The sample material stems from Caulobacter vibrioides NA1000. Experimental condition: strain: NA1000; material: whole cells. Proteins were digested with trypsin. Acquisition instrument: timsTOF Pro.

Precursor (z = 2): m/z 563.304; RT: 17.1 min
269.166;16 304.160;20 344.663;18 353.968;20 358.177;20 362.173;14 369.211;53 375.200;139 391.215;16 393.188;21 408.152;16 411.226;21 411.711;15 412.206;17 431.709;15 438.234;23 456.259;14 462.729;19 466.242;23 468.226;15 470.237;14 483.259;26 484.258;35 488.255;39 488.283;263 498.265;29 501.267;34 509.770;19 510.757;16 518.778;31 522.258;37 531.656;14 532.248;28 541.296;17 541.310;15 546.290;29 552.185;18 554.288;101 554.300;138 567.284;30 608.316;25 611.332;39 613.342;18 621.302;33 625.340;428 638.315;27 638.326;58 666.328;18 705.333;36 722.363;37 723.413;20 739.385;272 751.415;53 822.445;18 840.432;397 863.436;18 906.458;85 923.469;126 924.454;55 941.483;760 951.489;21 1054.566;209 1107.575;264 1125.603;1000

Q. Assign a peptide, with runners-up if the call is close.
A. ALTTNHIAER - 99%

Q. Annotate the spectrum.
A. precursor = 1125.603, y8 = 941.483, y5 = 625.340, y7 = 840.432, y6 = 739.385, y4 = 488.283, y9 = 1054.566, y3 = 375.200, precursor-H2O++ = 554.300, y8-H2O = 923.469, b6 = 638.326, y8-NH3 = 924.454, b4-H2O = 369.211, b7 = 751.415, y6-NH3 = 722.363, b5 = 501.267, b6-NH3 = 621.302, y9-H2O++ = 518.778, b5-H2O = 483.259, y5-NH3 = 608.316, internal TNHI = 466.242, b9 = 951.489, y2 = 304.160, y3-NH3 = 358.177, a7 = 723.413, y8-NH3++ = 462.729, b8 = 822.445, y7-NH3++ = 412.206, y7-H2O++ = 411.711